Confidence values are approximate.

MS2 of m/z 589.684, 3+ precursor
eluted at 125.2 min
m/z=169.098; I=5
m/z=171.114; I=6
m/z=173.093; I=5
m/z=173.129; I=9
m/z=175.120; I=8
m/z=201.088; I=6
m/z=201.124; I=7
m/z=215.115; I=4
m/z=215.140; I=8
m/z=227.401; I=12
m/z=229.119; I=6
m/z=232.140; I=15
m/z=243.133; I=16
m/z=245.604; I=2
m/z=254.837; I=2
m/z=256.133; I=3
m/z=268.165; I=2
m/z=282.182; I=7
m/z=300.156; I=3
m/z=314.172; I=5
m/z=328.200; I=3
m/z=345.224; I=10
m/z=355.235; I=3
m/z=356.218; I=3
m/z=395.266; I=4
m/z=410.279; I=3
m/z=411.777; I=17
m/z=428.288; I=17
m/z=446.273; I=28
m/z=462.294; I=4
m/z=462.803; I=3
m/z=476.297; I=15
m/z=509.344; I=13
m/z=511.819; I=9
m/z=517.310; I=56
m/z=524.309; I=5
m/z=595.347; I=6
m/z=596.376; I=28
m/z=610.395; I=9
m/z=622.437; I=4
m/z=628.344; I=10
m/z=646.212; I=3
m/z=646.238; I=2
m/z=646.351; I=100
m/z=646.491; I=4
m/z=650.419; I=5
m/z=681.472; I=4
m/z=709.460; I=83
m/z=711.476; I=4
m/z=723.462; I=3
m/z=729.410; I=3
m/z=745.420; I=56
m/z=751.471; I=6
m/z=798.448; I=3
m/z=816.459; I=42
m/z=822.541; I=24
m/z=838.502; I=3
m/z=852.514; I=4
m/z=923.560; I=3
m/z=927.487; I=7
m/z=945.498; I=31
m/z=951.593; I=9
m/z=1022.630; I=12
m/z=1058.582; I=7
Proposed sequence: SLKVPAILEAVEATLGR (confident)
Modifications: none; Chemical formula: C79H139N21O24; Calculated monoisotopic mass: 1766.0302 Da; Bond coverage: 13 of 16; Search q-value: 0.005; Species: Streptococcus pneumoniae; Stretches of unproven order: S1-L2, K3-V4, P5-A6
Peaks accounted for:
169.098  internal PA
171.114  internal AV
173.093  internal AT
173.129  a2
175.120  y1
201.088  internal EA
201.124  b2
215.115  y2-NH3
215.140  internal TL
229.119  internal VE
232.140  y2
243.133  internal LE
268.165  internal VPA
282.182  internal PAI
300.156  internal EAV
314.172  internal LEA
328.200  y3-NH3
345.224  y3
355.235  b7^2
356.218  internal ILE
395.266  internal PAIL
410.279  b4-H2O
411.777  b8^2
428.288  b4
446.273  y4
476.297  b9^2
511.819  b10^2
517.310  y5
524.309  internal PAILE
595.347  internal PAILEA
596.376  b6
628.344  y6-H2O
646.351  y6
709.460  b7
745.420  y7
798.448  y8-H2O
816.459  y8
822.541  b8
927.487  y9-H2O
945.498  y9
951.593  b9
1022.630  b10
1058.582  y10

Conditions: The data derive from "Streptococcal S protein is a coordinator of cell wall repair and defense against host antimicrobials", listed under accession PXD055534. The biological source of the sample is Streptococcus pneumoniae D39. The sample: strain: D39; material: cell lysate; medium: C+Y medium; time: exponential phase (OD600 0.2); extract: GFP-Trap pull-down. Proteolysis was carried out with trypsin. Acquisition was done on Orbitrap Exploris 480.